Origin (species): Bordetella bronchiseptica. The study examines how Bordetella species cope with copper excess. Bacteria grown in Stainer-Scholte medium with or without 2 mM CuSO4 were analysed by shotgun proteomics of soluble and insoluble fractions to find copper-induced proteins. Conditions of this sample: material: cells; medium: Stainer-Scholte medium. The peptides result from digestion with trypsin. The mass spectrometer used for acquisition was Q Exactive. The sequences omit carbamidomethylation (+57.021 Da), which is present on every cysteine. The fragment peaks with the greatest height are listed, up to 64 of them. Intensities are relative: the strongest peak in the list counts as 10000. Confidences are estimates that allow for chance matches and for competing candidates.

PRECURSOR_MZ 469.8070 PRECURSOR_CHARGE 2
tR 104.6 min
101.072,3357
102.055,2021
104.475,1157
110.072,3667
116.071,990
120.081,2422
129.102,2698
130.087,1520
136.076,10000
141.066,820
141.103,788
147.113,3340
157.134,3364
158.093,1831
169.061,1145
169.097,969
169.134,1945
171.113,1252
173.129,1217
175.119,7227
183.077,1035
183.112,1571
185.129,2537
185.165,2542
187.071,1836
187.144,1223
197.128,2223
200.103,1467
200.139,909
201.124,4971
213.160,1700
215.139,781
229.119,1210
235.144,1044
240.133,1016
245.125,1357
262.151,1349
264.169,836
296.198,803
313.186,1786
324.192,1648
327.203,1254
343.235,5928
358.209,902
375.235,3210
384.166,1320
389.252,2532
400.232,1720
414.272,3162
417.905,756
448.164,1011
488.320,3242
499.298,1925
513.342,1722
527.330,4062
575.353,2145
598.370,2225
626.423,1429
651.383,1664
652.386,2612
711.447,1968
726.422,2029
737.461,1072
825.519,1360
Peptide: IAQLVAPVK
Confidence in the match: 99%
Mods: none
Chemical formula: C44H79N11O11
Precursor mass error: +3.6 ppm
Bonds covered: 7 of 8
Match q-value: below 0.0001
From protein: NMT1/THI5-like protein (L490_2849, A0ABR4RBE6)
Protein's organism: Bordetella bronchiseptica
Residues the ladder does not order: P7-V8
Labelled peaks:
m/z 101.07: imm Q
m/z 129.10: y1-H2O
m/z 130.09: y1-NH3
m/z 147.11: y1
m/z 157.13: a2
m/z 185.13: b2
m/z 313.19: b3
m/z 343.24: y3
m/z 414.27: y4
m/z 513.34: y5
m/z 626.42: y6
m/z 737.46: y7-NH3
m/z 825.52: y8